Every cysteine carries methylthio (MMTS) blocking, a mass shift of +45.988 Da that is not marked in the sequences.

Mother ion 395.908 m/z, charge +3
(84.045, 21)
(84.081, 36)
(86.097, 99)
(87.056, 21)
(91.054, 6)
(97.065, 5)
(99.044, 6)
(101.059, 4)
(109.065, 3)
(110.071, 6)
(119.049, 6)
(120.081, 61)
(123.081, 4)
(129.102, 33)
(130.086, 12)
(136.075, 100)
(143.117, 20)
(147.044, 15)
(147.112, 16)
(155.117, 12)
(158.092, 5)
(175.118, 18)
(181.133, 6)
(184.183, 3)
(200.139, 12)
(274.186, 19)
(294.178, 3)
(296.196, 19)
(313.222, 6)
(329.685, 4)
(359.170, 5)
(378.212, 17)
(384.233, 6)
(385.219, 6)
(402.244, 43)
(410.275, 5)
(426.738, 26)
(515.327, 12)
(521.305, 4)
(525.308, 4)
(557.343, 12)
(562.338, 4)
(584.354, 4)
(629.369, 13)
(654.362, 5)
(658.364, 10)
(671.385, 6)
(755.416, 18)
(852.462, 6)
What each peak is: 175.118 y(1), 274.186 y(2), 402.244 y(3), 515.327 y(4), 629.369 y(5), 313.222 b(3), 410.275 b(4), 557.343 b(5), 671.385 b(6), 158.092 y(1)-NH3, 384.233 y(3)-H2O, 385.219 y(3)-NH3, 296.196 b(3)-NH3, 654.362 b(6)-NH3, 359.170 internal-PFN, 84.045 imm Q-NH3, 84.081 imm K-NH3, 86.097 imm L/I, 87.056 imm N, 120.081 imm F
Top candidate: KLAPFNIQVR, probability 0.99
PTMs: none; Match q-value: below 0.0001; Protein match: RQC trigger complex helicase SLH1 (SLH1, P53327); Species: Saccharomyces cerevisiae; Order not shown by the fragments: K1-A3

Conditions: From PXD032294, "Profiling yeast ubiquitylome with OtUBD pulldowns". Organism(s): Saccharomyces cerevisiae. Recorded for this sample: material: whole cell lysate, affinity pulldown eluate; medium: YPD; time: mid-exponential phase. Proteolytic enzyme: trypsin. Recorded on Q Exactive.